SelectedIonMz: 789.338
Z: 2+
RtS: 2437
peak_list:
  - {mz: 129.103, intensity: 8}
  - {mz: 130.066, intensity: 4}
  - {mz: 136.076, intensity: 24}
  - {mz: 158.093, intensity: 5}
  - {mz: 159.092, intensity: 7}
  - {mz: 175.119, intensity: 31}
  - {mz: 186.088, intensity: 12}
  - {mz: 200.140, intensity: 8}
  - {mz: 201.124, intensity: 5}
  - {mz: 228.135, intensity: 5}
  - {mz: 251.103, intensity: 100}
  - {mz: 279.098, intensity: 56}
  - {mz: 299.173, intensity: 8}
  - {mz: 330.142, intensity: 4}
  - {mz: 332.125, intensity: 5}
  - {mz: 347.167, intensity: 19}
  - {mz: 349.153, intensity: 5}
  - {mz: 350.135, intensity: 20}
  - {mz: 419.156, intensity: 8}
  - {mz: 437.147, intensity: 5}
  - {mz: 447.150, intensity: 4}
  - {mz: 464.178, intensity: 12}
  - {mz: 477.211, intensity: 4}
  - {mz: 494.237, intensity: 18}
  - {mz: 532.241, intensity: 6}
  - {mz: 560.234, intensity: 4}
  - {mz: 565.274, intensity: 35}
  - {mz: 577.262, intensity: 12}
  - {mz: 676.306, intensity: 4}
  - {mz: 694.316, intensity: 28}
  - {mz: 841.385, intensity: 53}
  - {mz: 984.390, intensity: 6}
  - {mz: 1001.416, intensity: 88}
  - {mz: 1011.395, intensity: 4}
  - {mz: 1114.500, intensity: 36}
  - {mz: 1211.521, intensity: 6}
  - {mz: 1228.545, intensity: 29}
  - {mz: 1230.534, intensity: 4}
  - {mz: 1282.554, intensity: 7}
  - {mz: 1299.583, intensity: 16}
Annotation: 136.076 (immonium Y) | 158.093 (y1-17) | 175.119 (y1) | 186.088 (internal-AN) | 200.140 (internal-NL-28) | 228.135 (internal-NL) | 251.103 (a2) | 279.098 (b2) | 299.173 (internal-ANL) | 330.142 (y3-17) | 332.125 (b3-18) | 347.167 (y3) | 349.153 (internal-YAN) | 350.135 (b3) | 437.147 (internal-C(+57.02)FE) | 447.150 (b4-17) | 464.178 (b4) | 477.211 (y4-17) | 494.237 (y4) | 560.234 (b5-17) | 565.274 (y5) | 577.262 (b5) | 676.306 (y6-18) | 694.316 (y6) | 841.385 (y7) | 984.390 (y8-17) | 1001.416 (y8) | 1114.500 (y9) | 1211.521 (y10-17) | 1228.545 (y10) | 1282.554 (y11-17) | 1299.583 (y11)
Interpretation: DYANLC(+57.02)FEAFGDR (confidence 99%)
Calculated monoisotopic mass: 1576.6616 Da; Matched intensity: 94%; Neutral mass: 1576.661 Da; Order not shown by the fragments: D1-Y2, G11-D12

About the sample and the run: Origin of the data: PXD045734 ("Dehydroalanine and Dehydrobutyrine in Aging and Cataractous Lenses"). organism=Homo sapiens. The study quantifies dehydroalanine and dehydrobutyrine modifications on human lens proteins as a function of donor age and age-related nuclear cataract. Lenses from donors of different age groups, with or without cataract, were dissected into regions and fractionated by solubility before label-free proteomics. Experimental condition: material: lens fiber cells; extract: urea-insoluble fraction. Protein cleavage by trypsin. The fragmentation method was HCD, and the measurements were made on Q Exactive.